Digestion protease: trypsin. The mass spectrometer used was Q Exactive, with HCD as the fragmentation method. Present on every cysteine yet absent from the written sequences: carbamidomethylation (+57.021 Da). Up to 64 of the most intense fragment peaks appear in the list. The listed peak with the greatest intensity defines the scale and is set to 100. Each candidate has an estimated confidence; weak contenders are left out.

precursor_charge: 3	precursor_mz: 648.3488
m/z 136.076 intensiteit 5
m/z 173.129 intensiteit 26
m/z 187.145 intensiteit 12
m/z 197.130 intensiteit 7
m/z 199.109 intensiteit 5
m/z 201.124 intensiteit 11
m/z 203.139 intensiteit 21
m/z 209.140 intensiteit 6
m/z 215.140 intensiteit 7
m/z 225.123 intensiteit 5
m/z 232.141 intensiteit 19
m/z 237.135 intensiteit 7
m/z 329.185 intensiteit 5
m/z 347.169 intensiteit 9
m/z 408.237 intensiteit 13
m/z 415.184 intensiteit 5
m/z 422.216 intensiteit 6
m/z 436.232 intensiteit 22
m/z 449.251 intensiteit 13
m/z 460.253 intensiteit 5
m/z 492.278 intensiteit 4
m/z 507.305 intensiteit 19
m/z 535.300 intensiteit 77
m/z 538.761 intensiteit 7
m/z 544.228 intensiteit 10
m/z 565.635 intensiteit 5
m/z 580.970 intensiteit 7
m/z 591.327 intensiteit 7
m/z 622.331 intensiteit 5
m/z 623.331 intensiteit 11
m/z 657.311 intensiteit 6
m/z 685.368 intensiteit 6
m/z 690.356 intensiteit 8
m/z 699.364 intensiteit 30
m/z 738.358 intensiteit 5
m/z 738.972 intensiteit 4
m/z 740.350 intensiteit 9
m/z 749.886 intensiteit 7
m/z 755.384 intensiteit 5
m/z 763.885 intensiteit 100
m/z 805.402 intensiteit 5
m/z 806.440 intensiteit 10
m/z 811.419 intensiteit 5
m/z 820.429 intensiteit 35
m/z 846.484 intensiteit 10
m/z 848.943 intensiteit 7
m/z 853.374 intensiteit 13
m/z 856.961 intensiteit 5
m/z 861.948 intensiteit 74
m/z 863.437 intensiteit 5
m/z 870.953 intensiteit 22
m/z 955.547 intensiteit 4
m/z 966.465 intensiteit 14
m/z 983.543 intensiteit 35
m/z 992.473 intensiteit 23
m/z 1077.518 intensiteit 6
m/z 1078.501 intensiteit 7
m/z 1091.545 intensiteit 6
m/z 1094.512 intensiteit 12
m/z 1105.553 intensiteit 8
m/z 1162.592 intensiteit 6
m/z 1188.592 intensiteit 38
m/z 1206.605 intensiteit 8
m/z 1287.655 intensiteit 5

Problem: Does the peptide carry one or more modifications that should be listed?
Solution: No.

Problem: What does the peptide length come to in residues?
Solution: Number of residues: 18.

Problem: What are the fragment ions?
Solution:
  763.885 b14++
  535.300 b5
  861.948 b16-H2O++
  820.429 b15++
  983.543 b9
  699.364 b13++
  436.232 b4
  870.953 b16++
  203.139 y2
  507.305 a5
  408.237 a4
  449.251 internal-PTLH
  187.145 internal-TL-CO
  846.484 b8
  544.228 internal-PTSEE
  690.356 b13-H2O++
  215.140 internal-TL
  237.135 internal-HV
  591.327 b11++
  197.130 internal-VP
  209.140 internal-HV-CO
  422.216 internal-GQHV
  657.311 internal-PTSEEL
  863.437 y8
  811.419 b15-H2O++
  415.184 internal-PTSE
  199.109 internal-PT
  492.278 b9++
  955.547 a9

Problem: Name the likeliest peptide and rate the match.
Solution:
1) LGQHVPTLHPTSEELTIA: very high, 99%

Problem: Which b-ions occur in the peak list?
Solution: b4, b5, b8, b9, b11, b13, b14, b15 and b16.

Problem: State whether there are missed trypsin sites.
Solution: Missed sites: 0.